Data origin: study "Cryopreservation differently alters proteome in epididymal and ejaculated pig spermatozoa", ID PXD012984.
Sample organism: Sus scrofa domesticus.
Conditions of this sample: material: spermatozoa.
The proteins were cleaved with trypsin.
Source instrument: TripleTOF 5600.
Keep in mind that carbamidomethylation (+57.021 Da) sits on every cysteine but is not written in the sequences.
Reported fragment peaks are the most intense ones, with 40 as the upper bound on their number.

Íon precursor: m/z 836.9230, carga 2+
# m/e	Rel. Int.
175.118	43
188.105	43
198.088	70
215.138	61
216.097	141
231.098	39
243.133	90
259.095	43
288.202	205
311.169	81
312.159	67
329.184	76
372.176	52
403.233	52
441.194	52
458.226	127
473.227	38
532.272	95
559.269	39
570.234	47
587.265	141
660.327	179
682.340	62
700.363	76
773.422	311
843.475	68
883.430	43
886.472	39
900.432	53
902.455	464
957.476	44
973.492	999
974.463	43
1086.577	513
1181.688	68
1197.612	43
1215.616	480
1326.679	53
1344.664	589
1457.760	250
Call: NTLEEIAELQEDIR [99%]
Modified residues: none
Monoisotopic mass: 1671.8315 Da
Mass error: -0.1 ppm
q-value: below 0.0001
Protein: Tektin (TEKT2, F1SV60)
Residues: 285-298
Protein's organism: Sus scrofa
Precursor neutral mass: 1671.831 Da
Residues the ladder does not order: N1-T2
Interpreted peaks:
175.118	y1
288.202	y2
403.233	y3
532.272	y4
660.327	y5
773.422	y6
902.455	y7
973.492	y8
1086.577	y9
1215.616	y10
1344.664	y11
1457.760	y12
216.097	b2
329.184	b3
458.226	b4
587.265	b5
700.363	b6
900.432	b8
1197.612	y10-H2O
1326.679	y11-H2O
198.088	b2-H2O
311.169	b3-H2O
312.159	b3-NH3
441.194	b4-NH3
570.234	b5-NH3
682.340	b6-H2O
188.105	a2
559.269	a5
215.138	int TL
243.133	int LE
372.176	int LEE
473.227	int TLEE